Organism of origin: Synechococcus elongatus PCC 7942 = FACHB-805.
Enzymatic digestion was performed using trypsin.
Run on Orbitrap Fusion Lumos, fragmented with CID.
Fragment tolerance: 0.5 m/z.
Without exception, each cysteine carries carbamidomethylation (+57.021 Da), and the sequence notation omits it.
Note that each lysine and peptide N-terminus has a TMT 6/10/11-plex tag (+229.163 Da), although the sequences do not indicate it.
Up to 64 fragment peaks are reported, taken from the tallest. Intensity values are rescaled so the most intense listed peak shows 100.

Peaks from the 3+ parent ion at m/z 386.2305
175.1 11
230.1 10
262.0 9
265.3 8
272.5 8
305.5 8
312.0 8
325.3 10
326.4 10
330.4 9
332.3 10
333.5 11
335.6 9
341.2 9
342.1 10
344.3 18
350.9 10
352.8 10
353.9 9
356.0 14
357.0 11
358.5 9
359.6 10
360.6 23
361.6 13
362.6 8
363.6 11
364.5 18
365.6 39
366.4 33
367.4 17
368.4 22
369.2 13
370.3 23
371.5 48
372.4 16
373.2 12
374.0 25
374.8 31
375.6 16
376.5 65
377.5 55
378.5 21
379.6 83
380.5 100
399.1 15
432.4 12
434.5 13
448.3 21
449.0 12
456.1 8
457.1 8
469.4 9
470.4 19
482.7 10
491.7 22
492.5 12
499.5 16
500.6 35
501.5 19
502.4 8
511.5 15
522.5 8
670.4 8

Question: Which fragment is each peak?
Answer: 175.1 [y1], 399.1 [y3], 670.4 [y6], 344.3 [b4 2+], 379.6 [b5 2+], 448.3 [b6 2+], 470.4 [y4 or b2-NH3], 380.5 [p-H2O 3+]

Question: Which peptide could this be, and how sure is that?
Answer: RTSLAHSR
ID confidence: probable, 95%

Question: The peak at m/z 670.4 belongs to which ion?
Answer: m/z 670.4 is due to y6, that is, the last 6 residues (SLAHSR), charge 1+.